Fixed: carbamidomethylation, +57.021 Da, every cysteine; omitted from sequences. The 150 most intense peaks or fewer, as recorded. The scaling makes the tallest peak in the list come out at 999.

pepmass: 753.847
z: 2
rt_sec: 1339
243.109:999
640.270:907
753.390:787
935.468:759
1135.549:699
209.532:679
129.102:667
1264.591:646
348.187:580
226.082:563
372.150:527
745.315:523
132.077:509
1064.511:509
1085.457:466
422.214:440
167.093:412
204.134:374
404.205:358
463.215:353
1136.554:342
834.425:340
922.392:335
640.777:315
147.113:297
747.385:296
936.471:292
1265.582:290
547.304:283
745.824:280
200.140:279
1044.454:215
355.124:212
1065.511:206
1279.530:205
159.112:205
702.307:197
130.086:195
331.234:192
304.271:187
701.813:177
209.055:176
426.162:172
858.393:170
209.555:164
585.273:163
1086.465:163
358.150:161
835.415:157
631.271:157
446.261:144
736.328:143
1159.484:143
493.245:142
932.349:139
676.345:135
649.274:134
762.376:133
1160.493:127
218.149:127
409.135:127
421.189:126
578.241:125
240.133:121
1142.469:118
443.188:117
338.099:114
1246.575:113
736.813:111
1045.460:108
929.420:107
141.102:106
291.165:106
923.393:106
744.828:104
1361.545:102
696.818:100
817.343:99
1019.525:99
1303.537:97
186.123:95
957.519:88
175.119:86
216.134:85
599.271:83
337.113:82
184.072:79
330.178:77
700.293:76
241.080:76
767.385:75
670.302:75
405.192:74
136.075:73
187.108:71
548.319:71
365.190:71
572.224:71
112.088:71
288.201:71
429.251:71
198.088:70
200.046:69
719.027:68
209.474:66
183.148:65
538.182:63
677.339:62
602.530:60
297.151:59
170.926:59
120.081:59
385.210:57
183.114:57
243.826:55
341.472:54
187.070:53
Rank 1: NQEAETSAETDLAK (almost certain, 99%)
Modifications: none | Calculated monoisotopic mass: 1505.6845 Da | Cleavages seen: 13 of 13 | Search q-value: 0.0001 | Organism: Toxoplasma gondii | Residues the ladder does not order: none
Peak identities: 129.102 y1-18, 130.086 y1-17, 147.113 y1, 200.140 y2-18, 218.149 y2, 226.082 b2-17, 243.109 b2, 331.234 y3, 355.124 b3-17, 365.190 y7-18^2, 372.150 b3, 426.162 b4-17, 443.188 b4, 446.261 y4, 547.304 y5, 572.224 b5, 676.345 y6, 696.818 y13^2, 747.385 y7, 834.425 y8, 935.468 y9, 936.471 y9 M+1, 1064.511 y10, 1065.511 y10 M+1, 1135.549 y11, 1136.554 y11 M+1, 1246.575 y12-18, 1264.591 y12

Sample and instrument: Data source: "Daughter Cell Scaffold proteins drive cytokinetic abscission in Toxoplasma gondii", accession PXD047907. The sample was obtained from Toxoplasma gondii GT1. Sample conditions: material: tachyzoites. The digestion used trypsin. Instrument of acquisition: Q Exactive.